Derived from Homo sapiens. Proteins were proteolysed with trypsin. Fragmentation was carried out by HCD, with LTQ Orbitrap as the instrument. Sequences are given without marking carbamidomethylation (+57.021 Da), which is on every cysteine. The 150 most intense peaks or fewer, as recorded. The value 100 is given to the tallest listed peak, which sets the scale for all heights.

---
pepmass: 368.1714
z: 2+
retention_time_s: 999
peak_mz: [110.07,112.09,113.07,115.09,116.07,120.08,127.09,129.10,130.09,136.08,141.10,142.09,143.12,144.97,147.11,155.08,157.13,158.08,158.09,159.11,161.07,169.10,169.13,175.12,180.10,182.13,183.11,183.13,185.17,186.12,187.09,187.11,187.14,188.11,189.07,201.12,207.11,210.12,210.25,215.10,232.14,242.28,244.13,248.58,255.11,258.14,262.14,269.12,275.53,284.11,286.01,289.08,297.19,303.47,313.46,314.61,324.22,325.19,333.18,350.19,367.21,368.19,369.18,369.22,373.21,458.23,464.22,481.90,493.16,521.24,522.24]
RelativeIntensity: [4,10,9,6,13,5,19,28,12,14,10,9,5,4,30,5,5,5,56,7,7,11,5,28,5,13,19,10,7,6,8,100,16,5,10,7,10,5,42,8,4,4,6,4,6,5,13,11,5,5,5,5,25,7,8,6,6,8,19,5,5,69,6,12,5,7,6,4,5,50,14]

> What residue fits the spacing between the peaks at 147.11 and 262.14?
The gap equals 115.03 and corresponds to aspartate (D), which has a residue mass of 115.03.

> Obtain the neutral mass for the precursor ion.
734.328 Da [(m/z − 1.00728) × 2].

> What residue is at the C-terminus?
Residue: lysine (K).

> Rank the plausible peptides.
DVGMADK [0.95]

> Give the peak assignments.
| m/z | ion |
|---|---|
| 147.11 | y1 |
| 262.14 | y2 |
| 333.18 | y3 |
| 521.24 | y5 |
| 215.10 | b2 |
| 129.10 | y1-H2O |
| 130.09 | y1-NH3 |
| 187.11 | a2 |
| 244.13 | a3 |
| 188.11 | a2 isotope |
| 522.24 | y5 isotope |

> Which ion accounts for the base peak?
Ion: a2. m/z: 187.11. Corresponds to the first 2 residues (DV), charge 1+, minus CO.

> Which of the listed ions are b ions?
b2.